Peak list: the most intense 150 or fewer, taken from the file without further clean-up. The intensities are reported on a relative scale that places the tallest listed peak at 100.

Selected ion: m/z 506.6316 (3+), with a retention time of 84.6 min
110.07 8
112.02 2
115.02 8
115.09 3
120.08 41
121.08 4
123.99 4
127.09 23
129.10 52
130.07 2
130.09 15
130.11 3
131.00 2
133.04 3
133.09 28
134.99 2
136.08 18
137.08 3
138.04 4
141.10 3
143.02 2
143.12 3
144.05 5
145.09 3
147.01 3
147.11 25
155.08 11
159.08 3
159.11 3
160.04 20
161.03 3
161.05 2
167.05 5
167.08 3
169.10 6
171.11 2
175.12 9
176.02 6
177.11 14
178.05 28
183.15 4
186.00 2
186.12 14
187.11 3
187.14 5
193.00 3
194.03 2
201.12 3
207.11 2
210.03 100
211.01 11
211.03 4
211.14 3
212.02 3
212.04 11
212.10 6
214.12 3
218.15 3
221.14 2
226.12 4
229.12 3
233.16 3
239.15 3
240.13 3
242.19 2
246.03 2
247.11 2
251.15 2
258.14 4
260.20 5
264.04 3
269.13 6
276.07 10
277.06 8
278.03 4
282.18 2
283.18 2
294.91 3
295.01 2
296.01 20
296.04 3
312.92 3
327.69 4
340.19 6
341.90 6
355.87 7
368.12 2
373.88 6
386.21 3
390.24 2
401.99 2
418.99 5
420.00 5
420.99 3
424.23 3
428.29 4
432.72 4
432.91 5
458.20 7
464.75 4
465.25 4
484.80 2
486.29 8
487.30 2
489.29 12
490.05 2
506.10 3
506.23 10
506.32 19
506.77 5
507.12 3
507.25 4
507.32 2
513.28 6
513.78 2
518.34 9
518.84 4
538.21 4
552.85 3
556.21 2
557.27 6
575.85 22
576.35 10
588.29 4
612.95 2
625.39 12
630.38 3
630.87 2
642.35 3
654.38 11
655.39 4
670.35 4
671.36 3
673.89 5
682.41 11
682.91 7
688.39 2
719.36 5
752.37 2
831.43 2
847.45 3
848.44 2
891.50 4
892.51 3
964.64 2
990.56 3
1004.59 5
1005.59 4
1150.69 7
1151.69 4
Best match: GPNVN(deam)AAVRPLPALK
ID confidence: 0.98
Competing matches: none in contention
Mods: deamidation on N5
Elemental formula: C68H116N20O19
Calculated mass: 1516.8726 Da
Error: +0.3 ppm
Share of listed intensity explained: 24%
Cleavages seen: 8 of 14
Order not fixed by the main ion series: G1-P2, A7-L11, P12-A13
Peak annotations:
127.09  a2+
129.10  y1-H2O+
130.09  y1-NH3+
130.11  y1-H2O+ isotope
147.11  y1+
155.08  b2+
242.19  y2-H2O+
260.20  y2+
269.13  b3+
428.29  y4+
518.34  y10++
518.84  y10++ isotope
575.85  y11++
576.35  y11++ isotope
625.39  y12++
673.89  y13-NH3++
682.41  y13++
682.91  y13++ isotope
964.64  y9+
1150.69  y11+
1151.69  y11+ isotope

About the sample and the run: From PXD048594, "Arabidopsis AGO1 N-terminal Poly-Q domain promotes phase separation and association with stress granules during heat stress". The sample was obtained from Arabidopsis thaliana. Recorded for this sample: material: seedlings, GFP immunoprecipitate. Protease: trypsin. Spectra from Q Exactive Plus.